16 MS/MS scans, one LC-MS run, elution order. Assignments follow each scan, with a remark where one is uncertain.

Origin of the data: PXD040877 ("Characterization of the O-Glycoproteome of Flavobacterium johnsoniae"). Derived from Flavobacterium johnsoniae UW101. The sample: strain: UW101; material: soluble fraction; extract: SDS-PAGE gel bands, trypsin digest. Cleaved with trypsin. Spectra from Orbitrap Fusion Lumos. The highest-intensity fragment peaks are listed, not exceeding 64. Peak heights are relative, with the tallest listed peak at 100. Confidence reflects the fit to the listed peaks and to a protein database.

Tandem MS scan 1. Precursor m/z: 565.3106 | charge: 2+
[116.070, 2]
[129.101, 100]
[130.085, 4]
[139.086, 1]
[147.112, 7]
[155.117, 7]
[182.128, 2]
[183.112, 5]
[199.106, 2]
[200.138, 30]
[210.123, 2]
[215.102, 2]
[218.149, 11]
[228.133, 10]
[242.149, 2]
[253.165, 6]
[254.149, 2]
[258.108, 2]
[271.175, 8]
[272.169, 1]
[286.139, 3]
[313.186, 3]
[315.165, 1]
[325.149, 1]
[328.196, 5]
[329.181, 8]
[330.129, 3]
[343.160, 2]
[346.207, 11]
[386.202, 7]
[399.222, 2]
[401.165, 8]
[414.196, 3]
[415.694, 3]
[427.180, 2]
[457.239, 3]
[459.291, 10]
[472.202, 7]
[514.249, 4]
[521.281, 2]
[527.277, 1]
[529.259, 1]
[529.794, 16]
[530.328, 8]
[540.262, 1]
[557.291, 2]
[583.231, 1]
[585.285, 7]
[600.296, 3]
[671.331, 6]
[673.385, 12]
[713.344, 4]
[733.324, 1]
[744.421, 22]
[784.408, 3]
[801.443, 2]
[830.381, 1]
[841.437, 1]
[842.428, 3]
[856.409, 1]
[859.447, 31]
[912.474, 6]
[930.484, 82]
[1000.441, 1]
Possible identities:
* AKADAE[Methyl]ALQAK | 0.90
PTMs: methylation on E6; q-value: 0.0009; Taxon: Flavobacterium johnsoniae
Interpreted peaks:
* 147.112 = y1
* 218.149 = y2
* 346.207 = y3
* 459.291 = y4
* 530.328 = y5
* 673.385 = y6
* 744.421 = y7
* 859.447 = y8
* 930.484 = y9
* 529.794 = y10^2
* 200.138 = b2
* 271.175 = b3
* 386.202 = b4
* 457.239 = b5
* 600.296 = b6
* 671.331 = b7
* 912.474 = b9
* 129.101 = y1-H2O
* 130.085 = y1-NH3
* 328.196 = y3-H2O
* 329.181 = y3-NH3
* 841.437 = y8-H2O
* 842.428 = y8-NH3
* 521.281 = y10-NH3^2
* 182.128 = b2-H2O
* 183.112 = b2-NH3
* 253.165 = b3-H2O
* 254.149 = b3-NH3
* 215.102 = internal AE[Methyl]
* 242.149 = internal LQ
* 258.108 = internal ADA
* 286.139 = internal AE[Methyl]A
* 313.186 = internal ALQ
* 315.165 = internal KAD
* 330.129 = internal DAE[Methyl]
* 399.222 = internal AE[Methyl]AL
* 401.165 = internal ADAE[Methyl]

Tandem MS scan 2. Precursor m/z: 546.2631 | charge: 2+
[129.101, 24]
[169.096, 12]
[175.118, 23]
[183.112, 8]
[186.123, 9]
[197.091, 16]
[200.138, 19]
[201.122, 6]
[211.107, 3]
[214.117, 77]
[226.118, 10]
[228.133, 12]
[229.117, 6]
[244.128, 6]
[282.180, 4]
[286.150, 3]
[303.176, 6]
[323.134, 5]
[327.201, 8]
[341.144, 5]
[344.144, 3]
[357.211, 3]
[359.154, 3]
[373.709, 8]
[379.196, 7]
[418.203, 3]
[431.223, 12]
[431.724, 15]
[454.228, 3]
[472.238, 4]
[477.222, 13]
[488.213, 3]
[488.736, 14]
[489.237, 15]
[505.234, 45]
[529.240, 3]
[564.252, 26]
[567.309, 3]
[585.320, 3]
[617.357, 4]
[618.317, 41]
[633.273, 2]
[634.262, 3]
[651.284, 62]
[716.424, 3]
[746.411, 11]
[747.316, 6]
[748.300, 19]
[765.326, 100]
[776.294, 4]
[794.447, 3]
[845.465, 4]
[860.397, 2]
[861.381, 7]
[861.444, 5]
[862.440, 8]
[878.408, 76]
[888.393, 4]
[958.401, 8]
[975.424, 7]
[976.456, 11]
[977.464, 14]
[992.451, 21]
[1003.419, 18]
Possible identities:
* VNLNSSC[Propionamide]QR | 0.90
PTMs: propionamide on C7; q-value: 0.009; Taxon: Flavobacterium johnsoniae
Interpreted peaks:
* 175.118 = y1
* 303.176 = y2
* 477.222 = y3
* 564.252 = y4
* 651.284 = y5
* 765.326 = y6
* 878.408 = y7
* 992.451 = y8
* 214.117 = b2
* 327.201 = b3
* 286.150 = y2-NH3
* 633.273 = y5-H2O
* 634.262 = y5-NH3
* 747.316 = y6-H2O
* 748.300 = y6-NH3
* 860.397 = y7-H2O
* 861.381 = y7-NH3
* 975.424 = y8-NH3
* 488.213 = y8-NH3^2
* 197.091 = b2-NH3
* 186.123 = a2
* 200.138 = internal NL-CO
* 228.133 = internal NL

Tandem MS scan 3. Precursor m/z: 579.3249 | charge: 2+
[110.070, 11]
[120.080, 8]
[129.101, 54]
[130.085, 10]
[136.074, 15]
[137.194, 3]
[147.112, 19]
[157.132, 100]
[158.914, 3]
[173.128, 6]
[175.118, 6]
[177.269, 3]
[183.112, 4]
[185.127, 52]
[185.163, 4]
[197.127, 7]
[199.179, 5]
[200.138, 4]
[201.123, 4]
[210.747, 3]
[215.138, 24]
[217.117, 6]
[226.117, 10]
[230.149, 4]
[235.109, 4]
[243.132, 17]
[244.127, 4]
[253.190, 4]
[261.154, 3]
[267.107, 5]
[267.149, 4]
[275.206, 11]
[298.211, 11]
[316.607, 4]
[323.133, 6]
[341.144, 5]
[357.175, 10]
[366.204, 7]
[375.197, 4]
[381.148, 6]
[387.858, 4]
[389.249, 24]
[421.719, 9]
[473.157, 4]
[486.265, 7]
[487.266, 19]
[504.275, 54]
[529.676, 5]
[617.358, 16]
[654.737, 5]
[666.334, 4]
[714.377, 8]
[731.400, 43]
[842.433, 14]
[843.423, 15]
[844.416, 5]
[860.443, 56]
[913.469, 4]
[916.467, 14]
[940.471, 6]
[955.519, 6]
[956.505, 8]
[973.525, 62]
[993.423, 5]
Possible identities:
* AIIENIN[Deamidated]NKK | 0.98
PTMs: deamidation on N7; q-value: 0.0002; Taxon: Flavobacterium johnsoniae
Interpreted peaks:
* 147.112 = y1
* 275.206 = y2
* 389.249 = y3
* 504.275 = y4
* 617.358 = y5
* 731.400 = y6
* 366.204 = y6^2
* 860.443 = y7
* 973.525 = y8
* 487.266 = y8^2
* 185.127 = b2
* 298.211 = b3
* 129.101 = y1-H2O
* 130.085 = y1-NH3
* 486.265 = y4-H2O
* 714.377 = y6-NH3
* 842.433 = y7-H2O
* 843.423 = y7-NH3
* 421.719 = y7-H2O^2
* 955.519 = y8-H2O
* 956.505 = y8-NH3
* 157.132 = a2
* 215.138 = internal IE-CO
* 243.132 = internal IE
* 357.175 = internal IEN

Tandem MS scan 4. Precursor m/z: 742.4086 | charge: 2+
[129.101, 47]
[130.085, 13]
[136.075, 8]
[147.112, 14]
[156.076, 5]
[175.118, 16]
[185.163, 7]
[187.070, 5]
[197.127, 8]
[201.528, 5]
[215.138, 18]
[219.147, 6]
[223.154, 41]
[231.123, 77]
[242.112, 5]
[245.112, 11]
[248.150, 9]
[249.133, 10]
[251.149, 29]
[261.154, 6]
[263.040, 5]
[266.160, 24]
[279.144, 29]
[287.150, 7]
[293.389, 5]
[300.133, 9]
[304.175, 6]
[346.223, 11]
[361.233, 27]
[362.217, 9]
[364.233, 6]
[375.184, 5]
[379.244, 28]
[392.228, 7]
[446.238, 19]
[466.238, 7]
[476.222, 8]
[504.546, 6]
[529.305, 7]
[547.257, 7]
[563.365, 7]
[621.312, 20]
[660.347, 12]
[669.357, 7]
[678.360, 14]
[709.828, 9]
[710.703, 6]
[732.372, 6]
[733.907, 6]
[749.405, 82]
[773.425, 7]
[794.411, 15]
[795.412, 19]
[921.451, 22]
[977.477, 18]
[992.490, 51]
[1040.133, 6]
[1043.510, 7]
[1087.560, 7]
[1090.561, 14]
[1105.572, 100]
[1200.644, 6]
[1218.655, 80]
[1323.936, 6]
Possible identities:
* KHILAGDFRPW[Oxidation]K | 0.70
Interpreted peaks:
* 147.112 = y1
* 446.238 = y3
* 749.405 = y5
* 921.451 = y7
* 992.490 = y8
* 1105.572 = y9
* 1218.655 = y10
* 678.360 = y11^2
* 266.160 = b2
* 379.244 = b3
* 563.365 = b5
* 669.357 = b11^2
* 129.101 = y1-H2O
* 130.085 = y1-NH3
* 732.372 = y5-NH3
* 1087.560 = y9-H2O
* 1200.644 = y10-H2O
* 248.150 = b2-H2O
* 249.133 = b2-NH3
* 361.233 = b3-H2O
* 362.217 = b3-NH3
* 660.347 = b11-H2O^2
* 223.154 = internal HI-CO
* 251.149 = internal HI
* 300.133 = internal PW[Oxidation]
* 304.175 = internal FR
* 364.233 = internal HIL
* 476.222 = internal GDFR

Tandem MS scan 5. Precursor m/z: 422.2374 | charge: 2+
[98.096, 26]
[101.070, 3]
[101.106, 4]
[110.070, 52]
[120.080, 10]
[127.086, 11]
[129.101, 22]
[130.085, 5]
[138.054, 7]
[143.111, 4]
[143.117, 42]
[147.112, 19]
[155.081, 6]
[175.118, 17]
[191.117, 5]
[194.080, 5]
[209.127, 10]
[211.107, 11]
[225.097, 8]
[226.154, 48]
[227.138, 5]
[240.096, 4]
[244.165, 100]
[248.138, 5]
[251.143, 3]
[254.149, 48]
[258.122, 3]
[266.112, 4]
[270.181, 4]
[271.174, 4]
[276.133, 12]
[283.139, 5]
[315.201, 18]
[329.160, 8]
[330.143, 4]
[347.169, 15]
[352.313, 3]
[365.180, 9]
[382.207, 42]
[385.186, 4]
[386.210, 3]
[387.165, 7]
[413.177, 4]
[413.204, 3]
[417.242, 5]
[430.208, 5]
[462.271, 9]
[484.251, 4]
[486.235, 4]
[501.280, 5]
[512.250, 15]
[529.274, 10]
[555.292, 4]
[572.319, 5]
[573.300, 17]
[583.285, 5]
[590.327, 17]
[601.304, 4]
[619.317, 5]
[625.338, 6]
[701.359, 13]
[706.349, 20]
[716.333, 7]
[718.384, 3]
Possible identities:
* [Delta:H(2)C(2)]-VQQFAPK | 0.90
PTMs: an acetaldehyde adduct on the N-terminus; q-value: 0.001; Taxon: Flavobacterium johnsoniae
Interpreted peaks:
* 147.112 = y1
* 244.165 = y2
* 315.201 = y3
* 462.271 = y4
* 590.327 = y5
* 718.384 = y6
* 254.149 = b2
* 382.207 = b3
* 529.274 = b4
* 129.101 = y1-H2O
* 130.085 = y1-NH3
* 227.138 = y2-NH3
* 573.300 = y5-NH3
* 701.359 = y6-NH3
* 365.180 = b3-NH3
* 512.250 = b4-NH3
* 583.285 = b5-NH3
* 98.096 = a1
* 226.154 = a2
* 501.280 = a4
* 248.138 = internal QF-CO
* 276.133 = internal QF
* 347.169 = internal QFA
* 101.070 = Imm-Q
* 101.106 = Imm-K
* 120.080 = Imm-F

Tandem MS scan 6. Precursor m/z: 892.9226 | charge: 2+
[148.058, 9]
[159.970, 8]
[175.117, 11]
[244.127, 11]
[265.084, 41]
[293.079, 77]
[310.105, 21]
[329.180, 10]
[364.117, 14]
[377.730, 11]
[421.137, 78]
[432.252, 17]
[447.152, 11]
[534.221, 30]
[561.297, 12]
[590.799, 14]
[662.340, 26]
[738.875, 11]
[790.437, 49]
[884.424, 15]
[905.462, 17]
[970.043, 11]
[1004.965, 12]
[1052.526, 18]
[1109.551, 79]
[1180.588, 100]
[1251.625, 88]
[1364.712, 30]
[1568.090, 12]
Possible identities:
* M[Dioxidation]EQLAAGFDKTESGLR | 0.85
PTMs: dioxidation on M1; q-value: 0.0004; Taxon: Flavobacterium johnsoniae
Interpreted peaks:
* 175.117 = y1
* 432.252 = y4
* 561.297 = y5
* 662.340 = y6
* 790.437 = y7
* 905.462 = y8
* 1052.526 = y9
* 1109.551 = y10
* 1180.588 = y11
* 590.799 = y11^2
* 1251.625 = y12
* 1364.712 = y13
* 293.079 = b2
* 421.137 = b3
* 534.221 = b4
* 265.084 = a2
* 244.127 = internal DK

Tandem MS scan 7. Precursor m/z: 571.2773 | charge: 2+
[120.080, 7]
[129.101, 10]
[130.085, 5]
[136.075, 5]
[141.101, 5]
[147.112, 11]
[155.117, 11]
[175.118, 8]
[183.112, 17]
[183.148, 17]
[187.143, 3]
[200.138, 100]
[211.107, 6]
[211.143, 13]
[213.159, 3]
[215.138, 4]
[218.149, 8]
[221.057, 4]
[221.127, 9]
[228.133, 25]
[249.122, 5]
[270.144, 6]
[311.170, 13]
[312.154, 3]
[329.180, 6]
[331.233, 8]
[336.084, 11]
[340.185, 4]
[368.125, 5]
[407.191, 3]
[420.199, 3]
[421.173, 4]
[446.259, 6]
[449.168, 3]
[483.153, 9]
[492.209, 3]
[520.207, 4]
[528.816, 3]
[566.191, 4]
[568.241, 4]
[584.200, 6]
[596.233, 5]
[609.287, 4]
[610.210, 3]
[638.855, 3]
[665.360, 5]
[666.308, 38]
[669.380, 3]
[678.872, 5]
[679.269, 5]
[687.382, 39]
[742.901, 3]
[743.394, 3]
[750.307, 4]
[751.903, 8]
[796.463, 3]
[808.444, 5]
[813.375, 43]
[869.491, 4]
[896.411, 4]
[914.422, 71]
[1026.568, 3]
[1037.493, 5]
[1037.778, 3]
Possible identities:
* NLTFGM[Dioxidation]DLAK | 0.90
PTMs: dioxidation on M6; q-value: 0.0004; Taxon: Flavobacterium johnsoniae
Interpreted peaks:
* 147.112 = y1
* 218.149 = y2
* 331.233 = y3
* 446.259 = y4
* 609.287 = y5
* 666.308 = y6
* 813.375 = y7
* 407.191 = y7^2
* 914.422 = y8
* 228.133 = b2
* 329.180 = b3
* 129.101 = y1-H2O
* 130.085 = y1-NH3
* 896.411 = y8-H2O
* 211.107 = b2-NH3
* 311.170 = b3-H2O
* 312.154 = b3-NH3
* 679.269 = b6-NH3
* 200.138 = a2
* 187.143 = internal LT-CO
* 215.138 = internal LT
* 221.057 = internal GM[Dioxidation]
* 221.127 = internal TF-CO
* 249.122 = internal TF
* 336.084 = internal GM[Dioxidation]D
* 368.125 = internal FGM[Dioxidation]
* 449.168 = internal GM[Dioxidation]DL
* 483.153 = internal FGM[Dioxidation]D
* 120.080 = Imm-F

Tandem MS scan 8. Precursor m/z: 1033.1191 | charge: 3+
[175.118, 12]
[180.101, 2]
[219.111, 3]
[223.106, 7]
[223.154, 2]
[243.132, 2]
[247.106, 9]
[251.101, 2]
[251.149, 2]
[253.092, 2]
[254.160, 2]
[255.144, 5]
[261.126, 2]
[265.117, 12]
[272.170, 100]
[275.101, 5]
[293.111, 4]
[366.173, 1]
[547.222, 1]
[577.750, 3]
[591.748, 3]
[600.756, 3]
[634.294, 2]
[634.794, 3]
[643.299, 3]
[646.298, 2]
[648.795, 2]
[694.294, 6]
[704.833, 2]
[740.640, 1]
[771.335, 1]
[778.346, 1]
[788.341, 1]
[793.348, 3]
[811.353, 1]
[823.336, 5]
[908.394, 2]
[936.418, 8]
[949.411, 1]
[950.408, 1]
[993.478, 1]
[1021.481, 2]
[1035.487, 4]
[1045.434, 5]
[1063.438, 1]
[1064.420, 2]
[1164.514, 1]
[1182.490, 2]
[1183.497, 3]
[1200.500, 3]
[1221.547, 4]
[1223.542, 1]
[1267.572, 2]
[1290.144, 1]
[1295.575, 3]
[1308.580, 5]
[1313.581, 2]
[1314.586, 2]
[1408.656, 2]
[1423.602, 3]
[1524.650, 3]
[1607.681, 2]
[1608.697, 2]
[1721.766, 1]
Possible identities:
* [Acetyl]-SYFDKQHDHIIM[Oxidation]TDSGEVIEFC[Carbamidomethyl]DPR | 0.90
PTMs: acetylation on the N-terminus, oxidation on M12 and carbamidomethylation on C22; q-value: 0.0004; Taxon: Flavobacterium johnsoniae
Interpreted peaks:
* 175.118 = y1
* 272.170 = y2
* 547.222 = y4
* 694.294 = y5
* 823.336 = y6
* 936.418 = y7
* 1035.487 = y8
* 1221.547 = y10
* 1308.580 = y11
* 1423.602 = y12
* 1524.650 = y13
* 293.111 = b2
* 811.353 = b6
* 1063.438 = b8
* 1200.500 = b9
* 600.756 = b9^2
* 1313.581 = b10
* 254.160 = y2-H2O
* 255.144 = y2-NH3
* 1607.681 = y14-CH4SO
* 275.101 = b2-H2O
* 793.348 = b6-H2O
* 1045.434 = b8-H2O
* 1182.490 = b9-H2O
* 591.748 = b9-H2O^2
* 1295.575 = b10-H2O
* 1408.656 = b11-H2O
* 704.833 = b11-H2O^2
* 778.346 = b12-H2O^2
* 265.117 = a2
* 223.154 = internal HI-CO
* 243.132 = internal IE
* 251.149 = internal HI
* 253.092 = internal HD
* 261.126 = internal IM[Oxidation]
* 366.173 = internal DHI
* 1183.497 = b9-H2O iso1
* 1314.586 = b10 iso1
* 1608.697 = y14-CH4SO iso1

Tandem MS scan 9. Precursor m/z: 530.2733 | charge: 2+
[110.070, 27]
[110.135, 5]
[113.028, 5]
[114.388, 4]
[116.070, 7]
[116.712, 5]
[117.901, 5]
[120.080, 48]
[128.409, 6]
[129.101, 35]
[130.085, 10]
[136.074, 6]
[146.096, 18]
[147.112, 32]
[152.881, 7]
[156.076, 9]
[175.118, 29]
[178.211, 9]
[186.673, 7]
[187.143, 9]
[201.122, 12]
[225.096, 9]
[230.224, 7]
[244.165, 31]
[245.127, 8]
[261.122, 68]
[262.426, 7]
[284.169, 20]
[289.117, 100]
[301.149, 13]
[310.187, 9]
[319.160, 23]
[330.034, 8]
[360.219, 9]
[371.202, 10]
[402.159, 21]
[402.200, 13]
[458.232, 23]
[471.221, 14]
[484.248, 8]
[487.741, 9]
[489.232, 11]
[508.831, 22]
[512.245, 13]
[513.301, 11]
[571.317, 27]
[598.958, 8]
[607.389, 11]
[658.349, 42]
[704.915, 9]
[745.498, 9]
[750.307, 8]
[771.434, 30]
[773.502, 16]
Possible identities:
* [Delta:H(2)C(2)]-FDLSISSHK | 0.90
PTMs: an acetaldehyde adduct on the N-terminus; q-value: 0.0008; Taxon: Flavobacterium johnsoniae
Interpreted peaks:
* 147.112 = y1
* 284.169 = y2
* 371.202 = y3
* 458.232 = y4
* 571.317 = y5
* 658.349 = y6
* 771.434 = y7
* 289.117 = b2
* 402.200 = b3
* 489.232 = b4
* 129.101 = y1-H2O
* 130.085 = y1-NH3
* 471.221 = b4-H2O
* 146.096 = a1
* 261.122 = a2
* 201.122 = internal LS
* 225.096 = internal SH
* 110.070 = Imm-H
* 120.080 = Imm-F

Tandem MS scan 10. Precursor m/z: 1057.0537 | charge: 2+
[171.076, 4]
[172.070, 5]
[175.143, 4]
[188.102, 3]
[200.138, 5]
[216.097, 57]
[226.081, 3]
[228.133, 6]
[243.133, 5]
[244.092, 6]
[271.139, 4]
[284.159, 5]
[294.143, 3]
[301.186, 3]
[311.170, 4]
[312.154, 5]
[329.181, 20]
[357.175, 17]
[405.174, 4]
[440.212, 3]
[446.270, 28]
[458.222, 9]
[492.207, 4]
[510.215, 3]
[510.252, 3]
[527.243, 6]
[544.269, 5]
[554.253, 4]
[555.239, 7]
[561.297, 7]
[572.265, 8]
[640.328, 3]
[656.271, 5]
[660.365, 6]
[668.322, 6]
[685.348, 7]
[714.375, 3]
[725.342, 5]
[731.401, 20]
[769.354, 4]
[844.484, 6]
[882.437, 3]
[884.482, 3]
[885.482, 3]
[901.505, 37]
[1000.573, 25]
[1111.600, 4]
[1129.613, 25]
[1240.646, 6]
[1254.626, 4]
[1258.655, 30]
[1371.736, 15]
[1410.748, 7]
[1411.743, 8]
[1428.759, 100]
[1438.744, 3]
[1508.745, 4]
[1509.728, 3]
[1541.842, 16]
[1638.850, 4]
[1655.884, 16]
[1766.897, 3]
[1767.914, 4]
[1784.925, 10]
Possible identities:
* TNIENIGLEEVGIAVDR[Dimethyl]DK | 0.55
* TNIENIGLEEVGIAVDRDK[Dimethyl] | 0.30
These differ only in where the modification sits.
Taxon: Flavobacterium johnsoniae
Interpreted peaks, assuming the first:
* 446.270 = y3
* 561.297 = y4
* 660.365 = y5
* 731.401 = y6
* 844.484 = y7
* 901.505 = y8
* 1000.573 = y9
* 1129.613 = y10
* 1258.655 = y11
* 1371.736 = y12
* 1428.759 = y13
* 1541.842 = y14
* 1655.884 = y15
* 1784.925 = y16
* 216.097 = b2
* 329.181 = b3
* 458.222 = b4
* 572.265 = b5
* 685.348 = b6
* 544.269 = y4-NH3
* 714.375 = y6-NH3
* 884.482 = y8-NH3
* 1111.600 = y10-H2O
* 1240.646 = y11-H2O
* 1410.748 = y13-H2O
* 1411.743 = y13-NH3
* 1638.850 = y15-NH3
* 1767.914 = y16-NH3
* 311.170 = b3-H2O
* 312.154 = b3-NH3
* 440.212 = b4-H2O
* 554.253 = b5-H2O
* 555.239 = b5-NH3
* 668.322 = b6-NH3
* 725.342 = b7-NH3
* 188.102 = a2
* 301.186 = a3
* 200.138 = internal NI-CO
* 226.081 = internal EN-H2O
* 228.133 = internal NI
* 243.133 = internal IE
* 244.092 = internal EN
* 357.175 = internal NIE
* 885.482 = y8-NH3 iso1

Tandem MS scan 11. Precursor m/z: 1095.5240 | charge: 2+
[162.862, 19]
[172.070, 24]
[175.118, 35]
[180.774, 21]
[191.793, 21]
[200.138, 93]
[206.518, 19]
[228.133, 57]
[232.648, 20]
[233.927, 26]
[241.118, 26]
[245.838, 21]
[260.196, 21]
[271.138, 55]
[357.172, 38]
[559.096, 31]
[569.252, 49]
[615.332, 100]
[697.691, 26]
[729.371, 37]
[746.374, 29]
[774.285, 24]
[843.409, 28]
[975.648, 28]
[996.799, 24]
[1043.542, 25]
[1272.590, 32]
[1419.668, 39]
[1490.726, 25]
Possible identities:
* NIEETIAFSDVQNNPE[Methyl]LDK | 0.35
Interpreted peaks:
* 615.332 = y5
* 729.371 = y6
* 843.409 = y7
* 1272.590 = y11
* 1419.668 = y12
* 1490.726 = y13
* 228.133 = b2
* 357.172 = b3
* 569.252 = b5-H2O
* 200.138 = a2
* 241.118 = internal PE[Methyl]

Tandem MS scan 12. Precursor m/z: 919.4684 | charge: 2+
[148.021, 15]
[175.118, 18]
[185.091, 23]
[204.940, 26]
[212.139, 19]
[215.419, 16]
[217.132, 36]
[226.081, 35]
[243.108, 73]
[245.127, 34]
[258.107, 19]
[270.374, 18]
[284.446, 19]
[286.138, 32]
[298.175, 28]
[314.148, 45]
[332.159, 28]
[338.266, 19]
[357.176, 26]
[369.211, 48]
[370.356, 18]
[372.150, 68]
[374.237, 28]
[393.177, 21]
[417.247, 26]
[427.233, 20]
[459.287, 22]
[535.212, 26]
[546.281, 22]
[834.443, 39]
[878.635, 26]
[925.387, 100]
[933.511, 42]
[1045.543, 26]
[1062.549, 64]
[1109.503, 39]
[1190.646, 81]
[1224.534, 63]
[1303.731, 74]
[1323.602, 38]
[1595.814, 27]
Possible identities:
* NQEYLKEVIQE[Methyl]FQR | 0.85
PTMs: methylation on E11; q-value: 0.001; Taxon: Flavobacterium johnsoniae
Interpreted peaks:
* 175.118 = y1
* 834.443 = y6
* 933.511 = y7
* 1062.549 = y8
* 1190.646 = y9
* 1303.731 = y10
* 243.108 = b2
* 372.150 = b3
* 535.212 = b4
* 226.081 = b2-NH3

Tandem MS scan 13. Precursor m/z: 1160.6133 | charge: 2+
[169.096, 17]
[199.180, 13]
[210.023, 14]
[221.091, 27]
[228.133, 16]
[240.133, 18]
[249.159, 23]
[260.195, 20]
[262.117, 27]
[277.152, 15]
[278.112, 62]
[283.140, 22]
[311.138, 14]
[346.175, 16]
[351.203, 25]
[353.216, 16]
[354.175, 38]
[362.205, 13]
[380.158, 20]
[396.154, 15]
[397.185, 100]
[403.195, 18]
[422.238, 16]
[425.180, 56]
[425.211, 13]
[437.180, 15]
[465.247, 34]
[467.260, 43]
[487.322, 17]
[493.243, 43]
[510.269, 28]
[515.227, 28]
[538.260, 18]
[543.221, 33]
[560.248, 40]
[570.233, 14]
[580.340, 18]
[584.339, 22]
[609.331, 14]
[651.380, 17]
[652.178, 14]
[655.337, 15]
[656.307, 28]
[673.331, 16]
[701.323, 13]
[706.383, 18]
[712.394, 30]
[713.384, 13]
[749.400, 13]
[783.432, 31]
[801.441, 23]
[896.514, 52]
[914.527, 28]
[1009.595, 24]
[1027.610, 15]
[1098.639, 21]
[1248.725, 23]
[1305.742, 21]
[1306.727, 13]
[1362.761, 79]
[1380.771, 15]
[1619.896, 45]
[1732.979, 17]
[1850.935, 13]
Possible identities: unassigned

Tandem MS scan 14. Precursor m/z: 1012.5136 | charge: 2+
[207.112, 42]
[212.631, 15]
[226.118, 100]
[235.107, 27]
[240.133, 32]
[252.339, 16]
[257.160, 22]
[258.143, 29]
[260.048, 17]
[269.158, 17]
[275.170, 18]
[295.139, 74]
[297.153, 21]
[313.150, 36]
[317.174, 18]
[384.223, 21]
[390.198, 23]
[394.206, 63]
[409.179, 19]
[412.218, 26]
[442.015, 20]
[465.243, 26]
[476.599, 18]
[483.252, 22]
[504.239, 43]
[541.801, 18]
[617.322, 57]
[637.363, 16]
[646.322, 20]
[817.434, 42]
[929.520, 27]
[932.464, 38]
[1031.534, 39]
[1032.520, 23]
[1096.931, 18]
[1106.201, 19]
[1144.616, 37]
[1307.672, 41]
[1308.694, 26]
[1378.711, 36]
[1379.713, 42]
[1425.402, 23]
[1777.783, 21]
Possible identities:
* YAPGASVAYLVDSILNDQK | 0.99
PTMs: none; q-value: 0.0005; Taxon: Flavobacterium johnsoniae
Interpreted peaks:
* 275.170 = y2
* 390.198 = y3
* 504.239 = y4
* 617.322 = y5
* 817.434 = y7
* 932.464 = y8
* 1031.534 = y9
* 1144.616 = y10
* 1307.672 = y11
* 1378.711 = y12
* 235.107 = b2
* 646.322 = b7
* 257.160 = y2-H2O
* 258.143 = y2-NH3
* 207.112 = a2
* 226.118 = internal APG
* 297.153 = internal APGA
* 313.150 = internal PGAS
* 412.218 = internal PGASV
* 483.252 = internal PGASVA
* 1379.713 = y12 iso1

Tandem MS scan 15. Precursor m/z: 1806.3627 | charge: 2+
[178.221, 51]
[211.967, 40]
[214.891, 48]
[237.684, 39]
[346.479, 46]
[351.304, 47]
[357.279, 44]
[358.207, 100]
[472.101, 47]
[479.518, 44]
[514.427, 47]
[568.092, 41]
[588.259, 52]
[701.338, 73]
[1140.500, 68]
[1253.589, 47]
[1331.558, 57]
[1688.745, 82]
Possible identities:
* LDFLTEEEYLNILDTLPQENQYLDDLDPNK as its M+1 isotope | 0.60
Interpreted peaks:
* 358.207 = y3
* 701.338 = y6
* 1688.745 = y14
* 1140.500 = b9
* 1253.589 = b10

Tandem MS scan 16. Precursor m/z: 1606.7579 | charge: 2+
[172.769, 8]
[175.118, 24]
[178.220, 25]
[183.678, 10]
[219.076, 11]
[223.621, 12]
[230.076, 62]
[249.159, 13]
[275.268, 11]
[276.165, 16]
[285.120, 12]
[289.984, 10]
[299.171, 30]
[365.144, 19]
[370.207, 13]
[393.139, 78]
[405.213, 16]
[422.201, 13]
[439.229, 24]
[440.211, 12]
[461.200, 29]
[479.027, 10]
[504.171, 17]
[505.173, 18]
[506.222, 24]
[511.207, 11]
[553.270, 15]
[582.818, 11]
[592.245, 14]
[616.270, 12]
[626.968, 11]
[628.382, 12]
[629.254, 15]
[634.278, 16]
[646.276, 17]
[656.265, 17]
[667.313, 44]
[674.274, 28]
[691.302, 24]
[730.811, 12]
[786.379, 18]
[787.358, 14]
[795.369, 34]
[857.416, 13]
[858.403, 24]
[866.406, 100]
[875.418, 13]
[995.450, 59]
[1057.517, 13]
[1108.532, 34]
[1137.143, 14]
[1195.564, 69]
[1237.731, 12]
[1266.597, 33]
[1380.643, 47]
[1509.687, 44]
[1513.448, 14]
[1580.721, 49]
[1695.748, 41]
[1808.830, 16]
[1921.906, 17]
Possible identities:
* N[Deamidated]NYLQGLASLTDLLDAENASLEAQNNYTR | 0.80
* NN[Deamidated]YLQGLASLTDLLDAENASLEAQNNYTR | 0.15
These differ only in where the modification sits.
Taxon: Flavobacterium johnsoniae
Interpreted peaks, assuming the first:
* 175.118 = y1
* 276.165 = y2
* 439.229 = y3
* 553.270 = y4
* 667.313 = y5
* 795.369 = y6
* 866.406 = y7
* 995.450 = y8
* 1108.532 = y9
* 1195.564 = y10
* 1266.597 = y11
* 1380.643 = y12
* 1509.687 = y13
* 1580.721 = y14
* 1695.748 = y15
* 1808.830 = y16
* 1921.906 = y17
* 230.076 = b2
* 393.139 = b3
* 506.222 = b4
* 634.278 = b5
* 691.302 = b6
* 875.418 = b8
* 422.201 = y3-NH3
* 616.270 = b5-H2O
* 674.274 = b6-NH3
* 786.379 = b7-H2O
* 787.358 = b7-NH3
* 857.416 = b8-H2O
* 858.403 = b8-NH3
* 1057.517 = b10-H2O
* 365.144 = a3
* 299.171 = internal LQG
* 370.207 = internal QGLA
* 405.213 = internal YLQ